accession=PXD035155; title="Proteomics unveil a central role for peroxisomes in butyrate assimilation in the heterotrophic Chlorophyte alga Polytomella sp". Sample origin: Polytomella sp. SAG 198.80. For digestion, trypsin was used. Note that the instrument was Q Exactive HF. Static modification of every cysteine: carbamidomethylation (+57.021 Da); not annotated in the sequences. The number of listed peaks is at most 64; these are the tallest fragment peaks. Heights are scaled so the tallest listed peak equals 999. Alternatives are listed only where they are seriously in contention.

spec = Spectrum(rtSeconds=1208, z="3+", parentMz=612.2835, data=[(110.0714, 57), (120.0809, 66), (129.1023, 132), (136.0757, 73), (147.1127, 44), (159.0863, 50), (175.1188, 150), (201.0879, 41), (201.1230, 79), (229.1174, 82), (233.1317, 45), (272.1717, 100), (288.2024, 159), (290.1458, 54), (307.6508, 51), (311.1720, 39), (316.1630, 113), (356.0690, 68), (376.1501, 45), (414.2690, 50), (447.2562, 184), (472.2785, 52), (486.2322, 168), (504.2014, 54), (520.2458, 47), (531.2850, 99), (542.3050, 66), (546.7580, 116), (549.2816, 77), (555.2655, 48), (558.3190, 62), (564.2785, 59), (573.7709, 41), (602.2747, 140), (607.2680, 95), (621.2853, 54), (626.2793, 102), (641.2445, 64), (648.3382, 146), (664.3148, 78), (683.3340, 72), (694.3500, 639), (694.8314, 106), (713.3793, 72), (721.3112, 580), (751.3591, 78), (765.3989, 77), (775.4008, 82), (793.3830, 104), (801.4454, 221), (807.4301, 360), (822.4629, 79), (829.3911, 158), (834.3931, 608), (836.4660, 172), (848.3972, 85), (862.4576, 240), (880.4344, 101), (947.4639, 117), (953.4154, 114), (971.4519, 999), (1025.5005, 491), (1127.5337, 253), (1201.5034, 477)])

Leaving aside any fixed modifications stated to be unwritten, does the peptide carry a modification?
Yes, report oxidation on M4.

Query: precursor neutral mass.
1833.829 Da, obtained as 3 × (m/z − 1.00728).

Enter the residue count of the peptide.
16 residues.

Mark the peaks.
110.0714: H immonium
120.0809: F immonium
175.1188: y1+
201.1230: a2+
229.1174: b2+
290.1458: y2+
486.2322: y8++
555.2655: y10-H2O++
564.2785: y10++
607.2680: y5+
694.8314: y12++
721.3112: y6+
834.3931: y7+
971.4519: y8+
1127.5337: y10+

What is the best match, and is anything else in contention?
1. IDAM(ox)FNGVHINSTEDR [very strong]